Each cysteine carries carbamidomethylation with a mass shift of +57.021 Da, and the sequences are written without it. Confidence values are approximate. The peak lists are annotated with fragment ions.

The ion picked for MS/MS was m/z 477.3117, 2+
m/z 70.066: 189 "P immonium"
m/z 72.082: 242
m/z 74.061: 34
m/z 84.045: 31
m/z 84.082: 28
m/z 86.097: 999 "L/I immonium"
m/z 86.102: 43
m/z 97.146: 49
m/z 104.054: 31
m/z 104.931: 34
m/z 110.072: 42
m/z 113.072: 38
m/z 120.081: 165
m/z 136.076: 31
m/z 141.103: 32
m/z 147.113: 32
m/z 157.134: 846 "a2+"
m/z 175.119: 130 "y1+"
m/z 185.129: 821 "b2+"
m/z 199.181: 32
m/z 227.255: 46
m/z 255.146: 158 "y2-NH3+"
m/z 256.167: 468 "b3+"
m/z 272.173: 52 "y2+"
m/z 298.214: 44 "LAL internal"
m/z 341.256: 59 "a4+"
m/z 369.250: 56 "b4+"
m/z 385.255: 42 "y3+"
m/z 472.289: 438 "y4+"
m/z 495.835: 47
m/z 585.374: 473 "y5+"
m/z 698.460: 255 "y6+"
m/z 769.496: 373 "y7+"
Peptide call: ALALLSLPR (prob. 0.99)
Modified residues: none
Theoretical neutral mass: 952.6070 Da
Precursor mass error: +2.0 ppm
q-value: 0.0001
Protein: DNA topoisomerase 1 (topA, A1AZS7)
Protein positions: 689-697
Taxon: Paracoccus denitrificans
Neutral mass: 952.609 Da
Stretches of unproven order: A1-L2

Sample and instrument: Sample from Paracoccus denitrificans PD1222. Mid-exponential cells in minimal medium with succinate or glycolate; SDS lysis with heat and sonication, TCEP reduction, iodoacetamide alkylation, SP3 cleanup, trypsin digestion, C18 desalting; LC-MS/MS on Q Exactive. The sample: strain: PD1222; material: cells; time: mid-exponential phase; extract: SDS lysate, tryptic peptides (SP3). Proteins were digested with trypsin. The peptides were measured on Q Exactive.